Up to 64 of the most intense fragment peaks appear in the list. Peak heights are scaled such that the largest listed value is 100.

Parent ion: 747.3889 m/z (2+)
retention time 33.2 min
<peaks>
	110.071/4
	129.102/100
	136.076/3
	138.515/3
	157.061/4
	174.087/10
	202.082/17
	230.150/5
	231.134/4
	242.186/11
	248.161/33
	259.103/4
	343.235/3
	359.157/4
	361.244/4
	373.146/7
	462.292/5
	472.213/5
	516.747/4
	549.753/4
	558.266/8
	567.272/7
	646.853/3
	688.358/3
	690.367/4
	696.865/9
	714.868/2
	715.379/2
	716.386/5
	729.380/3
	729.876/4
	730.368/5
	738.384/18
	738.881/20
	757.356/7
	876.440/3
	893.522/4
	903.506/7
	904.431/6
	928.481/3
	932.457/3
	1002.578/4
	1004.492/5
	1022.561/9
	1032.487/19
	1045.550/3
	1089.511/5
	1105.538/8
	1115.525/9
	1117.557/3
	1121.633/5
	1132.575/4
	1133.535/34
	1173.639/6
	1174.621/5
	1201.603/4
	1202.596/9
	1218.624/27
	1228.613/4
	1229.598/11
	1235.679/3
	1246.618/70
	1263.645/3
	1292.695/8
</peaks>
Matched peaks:
- y2, 248.16
- y3, 361.24
- y4, 462.29
- y7, 893.52
- y8, 1022.56
- y9, 1121.63
- y10, 1235.68
- y11, 1292.70
- y11^2+, 646.85
- y12^2+, 690.37
- b2, 202.08
- b3, 259.10
- b4, 373.15
- b5, 472.21
- b7, 757.36
- b8, 904.43
- b9, 1032.49
- b9^2+, 516.75
- b10, 1133.54
- b10^2+, 567.27
- b11, 1246.62
- y2-H2O, 230.15
- y2-NH3, 231.13
- y3-H2O, 343.24
- b10-H2O, 1115.53
- b10-H2O^2+, 558.27
- b11-H2O, 1228.61
- b11-NH3, 1229.60
- a2, 174.09
- a9, 1004.49
- a10, 1105.54
- a11, 1218.62
- precursor-H2O^2+, 738.38
- precursor-NH3^2+, 738.88
- internal LK, 242.19
First choice: NSGNVERFQTLKT
Estimated confidence: 0.99
Mods: none; Calculated monoisotopic mass: 1492.7634 Da; Explained intensity: 65%; Taxon: Homo sapiens; Precursor neutral mass: 1492.763 Da

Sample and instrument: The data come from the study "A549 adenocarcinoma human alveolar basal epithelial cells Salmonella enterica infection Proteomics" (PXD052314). Species in the dataset: Escherichia coli and Homo sapiens. Recorded for this sample: strain: A549; material: cells. Data were acquired on peptides that had not been treated with a protease. Spectra were acquired by HCD fragmentation; the instrument was Orbitrap Exploris 480.